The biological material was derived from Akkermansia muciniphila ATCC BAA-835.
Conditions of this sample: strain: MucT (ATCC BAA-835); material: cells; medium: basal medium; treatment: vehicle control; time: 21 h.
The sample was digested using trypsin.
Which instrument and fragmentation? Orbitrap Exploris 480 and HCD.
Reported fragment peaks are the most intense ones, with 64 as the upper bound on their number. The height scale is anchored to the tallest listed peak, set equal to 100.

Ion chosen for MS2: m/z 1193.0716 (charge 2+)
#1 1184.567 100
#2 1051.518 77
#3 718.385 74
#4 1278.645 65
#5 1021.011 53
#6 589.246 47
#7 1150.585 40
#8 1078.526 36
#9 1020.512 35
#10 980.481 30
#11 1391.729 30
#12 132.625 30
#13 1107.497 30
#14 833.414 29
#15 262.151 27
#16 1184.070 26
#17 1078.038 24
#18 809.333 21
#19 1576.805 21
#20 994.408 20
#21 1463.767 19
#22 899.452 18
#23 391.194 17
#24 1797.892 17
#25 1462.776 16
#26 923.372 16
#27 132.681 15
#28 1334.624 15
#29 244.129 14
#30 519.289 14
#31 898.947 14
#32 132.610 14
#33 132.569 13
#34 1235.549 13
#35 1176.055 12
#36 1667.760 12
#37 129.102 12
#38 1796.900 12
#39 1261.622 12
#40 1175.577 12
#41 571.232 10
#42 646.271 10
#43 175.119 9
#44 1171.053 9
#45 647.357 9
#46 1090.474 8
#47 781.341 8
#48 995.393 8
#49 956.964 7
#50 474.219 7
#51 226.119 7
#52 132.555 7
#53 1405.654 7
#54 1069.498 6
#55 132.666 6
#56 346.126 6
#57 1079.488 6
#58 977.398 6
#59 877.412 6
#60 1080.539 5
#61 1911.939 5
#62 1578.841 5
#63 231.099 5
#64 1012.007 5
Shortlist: {"TEDKDGYNAIQVAFDAQKESR": "99%"}
Mods: none; Calculated monoisotopic mass: 2384.1244 Da; Explained intensity: 83%; Backbone bonds with an ion: 19 of 20; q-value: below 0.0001; Precursor neutral mass: 2384.129 Da
Fragment annotation: y(1) at 175.119 | b(2) at 231.099 | internal-DK at 244.129 | y(2) at 262.151 | b(3) at 346.126 | y(3) at 391.194 | b(4) at 474.219 | y(4) at 519.289 | b(5)-H2O at 571.232 | b(5) at 589.246 | b(6) at 646.271 | y(5) at 647.357 | y(6) at 718.385 | a(7) at 781.341 | b(7) at 809.333 | y(7) at 833.414 | y(16)++ at 898.947 | y(16)++ M+1 at 899.452 | b(8) at 923.372 | b(9)-NH3 at 977.398 | y(8) at 980.481 | b(9) at 994.408 | y(18)-NH3++ at 1012.007 | y(18)++ at 1020.512 | y(18)++ M+1 at 1021.011 | y(9) at 1051.518 | y(19)-NH3++ at 1069.498 | y(19)++ at 1078.038 | b(10)-NH3 at 1090.474 | b(10) at 1107.497 | y(10) at 1150.585 | prec-H2O++ at 1184.070 | prec-NH3++ at 1184.567 | b(11) at 1235.549 | y(11)-NH3 at 1261.622 | y(11) at 1278.645 | b(12) at 1334.624 | y(12) at 1391.729 | b(13) at 1405.654 | y(13) at 1462.776 | y(13) M+1 at 1463.767 | y(14) at 1576.805 | b(15) at 1667.760 | y(16) at 1796.900 | y(16) M+1 at 1797.892 | y(17) at 1911.939